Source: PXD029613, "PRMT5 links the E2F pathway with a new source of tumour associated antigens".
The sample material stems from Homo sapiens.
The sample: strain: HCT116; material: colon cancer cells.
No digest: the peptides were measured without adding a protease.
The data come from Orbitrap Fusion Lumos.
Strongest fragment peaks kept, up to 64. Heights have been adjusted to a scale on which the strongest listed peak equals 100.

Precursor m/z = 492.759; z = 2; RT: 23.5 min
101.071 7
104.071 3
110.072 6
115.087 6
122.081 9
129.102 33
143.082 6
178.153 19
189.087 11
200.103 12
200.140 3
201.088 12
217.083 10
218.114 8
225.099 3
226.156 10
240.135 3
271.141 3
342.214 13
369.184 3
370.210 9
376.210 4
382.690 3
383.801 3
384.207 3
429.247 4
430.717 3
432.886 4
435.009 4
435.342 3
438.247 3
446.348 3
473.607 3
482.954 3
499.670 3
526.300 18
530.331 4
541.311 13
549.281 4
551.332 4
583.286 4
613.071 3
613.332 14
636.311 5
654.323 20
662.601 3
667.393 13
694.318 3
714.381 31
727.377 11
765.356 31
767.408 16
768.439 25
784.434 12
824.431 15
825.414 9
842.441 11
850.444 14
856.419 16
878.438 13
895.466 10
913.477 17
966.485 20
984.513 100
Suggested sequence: SETHKAIQA
Match confidence: 99%
Modifications: none | Intensity explained: 41% | Source protein: Poly(U)-binding-splicing factor PUF60 (PUF60, Q9UHX1) | Protein positions: 523-531 | Residues the ladder does not order: S1-E2
Marked peaks: 218.114 = y2, 530.331 = y5, 667.393 = y6, 768.439 = y7, 217.083 = b2, 583.286 = b5, 654.323 = b6, 767.408 = b7, 384.207 = b7^2, 895.466 = b8, 200.103 = y2-H2O, 201.088 = y2-NH3, 376.210 = y7-NH3^2, 636.311 = b6-H2O, 878.438 = b8-NH3, 189.087 = a2, 984.513 = precursor, 438.247 = int(THKA), 101.071 = imm. Q, 110.072 = imm. H